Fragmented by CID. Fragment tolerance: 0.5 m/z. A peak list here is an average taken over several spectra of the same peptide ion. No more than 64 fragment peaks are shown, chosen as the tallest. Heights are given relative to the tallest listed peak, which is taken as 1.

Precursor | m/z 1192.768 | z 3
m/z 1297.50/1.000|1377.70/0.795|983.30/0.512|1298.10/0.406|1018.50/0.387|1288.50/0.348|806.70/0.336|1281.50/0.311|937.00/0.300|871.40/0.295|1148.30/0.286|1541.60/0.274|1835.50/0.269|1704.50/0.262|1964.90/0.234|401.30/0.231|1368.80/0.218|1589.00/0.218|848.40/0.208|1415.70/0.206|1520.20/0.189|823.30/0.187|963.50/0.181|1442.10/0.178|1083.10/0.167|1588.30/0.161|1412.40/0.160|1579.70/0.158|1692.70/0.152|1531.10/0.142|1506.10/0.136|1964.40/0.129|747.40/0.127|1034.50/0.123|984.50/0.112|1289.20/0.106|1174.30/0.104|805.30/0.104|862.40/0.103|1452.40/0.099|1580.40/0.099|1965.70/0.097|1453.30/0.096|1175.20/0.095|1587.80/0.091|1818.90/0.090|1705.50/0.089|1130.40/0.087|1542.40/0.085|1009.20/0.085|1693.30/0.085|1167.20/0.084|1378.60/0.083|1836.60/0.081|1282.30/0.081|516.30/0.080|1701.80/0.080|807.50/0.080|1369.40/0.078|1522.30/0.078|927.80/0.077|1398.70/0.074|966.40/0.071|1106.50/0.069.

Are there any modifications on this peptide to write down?
Yes, as follows: carbamidomethylation on C3, carbamidomethylation on C7, carbamidomethylation on C16, carbamidomethylation on C20 and carbamidomethylation on C24.

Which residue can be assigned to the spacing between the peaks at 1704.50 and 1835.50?
Measured gap 131.00 versus residue mass 131.04: a match to methionine (M).

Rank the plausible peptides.
ELC(cam)YQEC(cam)PSNMEYMEC(cam)GNSC(cam)ADTC(cam)ADPER - 0.99

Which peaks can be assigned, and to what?
401.30 = y3 +PER; 516.30 = y4 +D; 747.40 = y6 +C(cam)A; 848.40 = y7 +T; 963.50 = y8 +D; 1034.50 = y9 +A; 1452.40 = y13; 806.70 = y14²⁺ +C(cam); 871.40 = y15²⁺ +E; 937.00 = y16²⁺ +M; 1018.50 = y17²⁺ +Y; 1083.10 = y18²⁺ +E; 1297.50 = y22²⁺; 1377.70 = y23²⁺ +C(cam); 1442.10 = y24²⁺ +E; 1506.10 = y25²⁺ +Q; 1587.80 = y26²⁺ +Y; 823.30 = b6; 1412.40 = b11; 1541.60 = b12 +E; 1704.50 = b13 +Y; 1835.50 = b14 +M; 1964.90 = b15 +E; 1415.70 = b23²⁺; 1531.10 = b25²⁺ +C(cam)A; 1589.00 = b26²⁺ +D; 1701.80 = b28²⁺ +PE; 862.40 = y15-H2O²⁺; 927.80 = y16-H2O²⁺; 1288.50 = y22-H2O²⁺; 1369.40 = y23-NH3²⁺; 805.30 = b6-H2O; 966.40 = b7-NH3; 1522.30 = b25-H2O²⁺; 1579.70 = b26-H2O²⁺; 1692.70 = b28-H2O²⁺; 983.30 = b7 or b15²⁺; 1148.30 = y19²⁺ or b18²⁺; 1281.50 = y11 or b10; 1453.30 = y13+i; 1542.40 = b12+i; 1705.50 = b13+i; 1836.60 = b14+i

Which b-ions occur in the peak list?
b6, b11, b12, b13, b14, b15, b23, b25, b26 and b28.

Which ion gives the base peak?
At m/z 1297.50: y22²⁺, corresponding to the last 22 residues (PSNMEYMECGNSCADTCADPER), charge 2+.

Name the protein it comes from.
Mucin-5B (MUC5B, Q98UI9), residues 298 to 326.